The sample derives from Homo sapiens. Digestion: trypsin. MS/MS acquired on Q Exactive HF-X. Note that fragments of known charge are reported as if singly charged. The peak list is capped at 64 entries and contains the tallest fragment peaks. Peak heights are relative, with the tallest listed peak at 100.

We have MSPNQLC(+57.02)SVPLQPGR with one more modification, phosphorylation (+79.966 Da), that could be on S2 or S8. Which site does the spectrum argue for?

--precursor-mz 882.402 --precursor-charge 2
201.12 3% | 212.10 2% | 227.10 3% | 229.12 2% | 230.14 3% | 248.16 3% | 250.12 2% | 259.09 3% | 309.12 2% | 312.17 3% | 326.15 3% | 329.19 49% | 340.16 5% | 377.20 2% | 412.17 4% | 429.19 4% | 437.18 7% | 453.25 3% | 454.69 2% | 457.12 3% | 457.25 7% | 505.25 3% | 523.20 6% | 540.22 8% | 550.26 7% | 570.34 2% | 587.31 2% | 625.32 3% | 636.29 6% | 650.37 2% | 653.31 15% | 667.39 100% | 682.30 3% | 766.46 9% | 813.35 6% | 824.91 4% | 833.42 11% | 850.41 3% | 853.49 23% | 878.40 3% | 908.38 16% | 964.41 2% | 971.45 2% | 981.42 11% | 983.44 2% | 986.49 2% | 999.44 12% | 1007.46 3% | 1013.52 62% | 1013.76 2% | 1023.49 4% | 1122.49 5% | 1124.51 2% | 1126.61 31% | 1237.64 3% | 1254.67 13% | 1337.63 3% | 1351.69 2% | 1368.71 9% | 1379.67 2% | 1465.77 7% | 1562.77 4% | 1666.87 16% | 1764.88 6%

Putting the modification on S2 matches y8 at 853.49, y9 at 1013.52 and y10 at 1126.61; putting it on S8 does not. The modification is assigned to S2: MS(+79.97)PNQLC(+57.02)SVPLQPGR.

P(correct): 99%
Fragment annotation: 667.39 -> y6 | 1013.52 -> y9 | 329.19 -> y3 | 1126.61 -> y10 | 853.49 -> y8 | 653.31 -> b6-H3PO4 | 1254.67 -> y11 | 999.44 -> b9-H3PO4 | 833.42 -> prec-H3PO4++ | 1368.71 -> y12 | 766.46 -> y7 | 540.22 -> b5-H3PO4 | 1465.77 -> y13 | 457.25 -> y4 | 813.35 -> b7-H3PO4 | 412.17 -> b4-H3PO4 | 312.17 -> y3-NH3 | 1237.64 -> y11-NH3 | 1337.63 -> b12-H3PO4 | 453.25 -> PNQL internal | 650.37 -> y6-NH3 | 1351.69 -> y12-NH3 | 570.34 -> y5 | 212.10 -> PN internal